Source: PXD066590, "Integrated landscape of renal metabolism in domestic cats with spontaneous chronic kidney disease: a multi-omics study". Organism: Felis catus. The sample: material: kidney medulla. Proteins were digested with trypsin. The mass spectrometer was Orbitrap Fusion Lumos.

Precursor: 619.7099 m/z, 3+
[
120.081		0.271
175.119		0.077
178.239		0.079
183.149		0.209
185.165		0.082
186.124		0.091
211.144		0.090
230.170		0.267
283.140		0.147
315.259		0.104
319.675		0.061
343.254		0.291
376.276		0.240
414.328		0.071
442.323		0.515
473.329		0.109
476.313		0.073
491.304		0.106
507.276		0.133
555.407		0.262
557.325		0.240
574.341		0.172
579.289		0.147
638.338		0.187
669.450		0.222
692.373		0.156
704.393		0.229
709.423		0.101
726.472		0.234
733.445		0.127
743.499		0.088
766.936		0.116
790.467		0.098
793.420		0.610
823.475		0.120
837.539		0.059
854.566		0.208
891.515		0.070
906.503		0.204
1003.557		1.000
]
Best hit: LVINGK(tmt)PITIFQER 0.99
Elemental formula: C83[13C]4H146N21[15N]O22 | Cleavages seen: 7 of 13 | Source protein: Glyceraldehyde-3-phosphate dehydrogenase (GAPDH, Q9N2D5) | Location: 65-78 | Species: Felis catus
Interpreted peaks: imm(F) = 120.081, y1 = 175.119, a2 = 185.165, cleaved tag = 230.170, b7++ = 476.313, y4 = 579.289, internal-K(tmt)PIT = 669.450, y5 = 692.373, y10++ = 709.423, y6 = 793.420, b6-NH3 = 837.539, b6 = 854.566, y7 = 906.503, y8 = 1003.557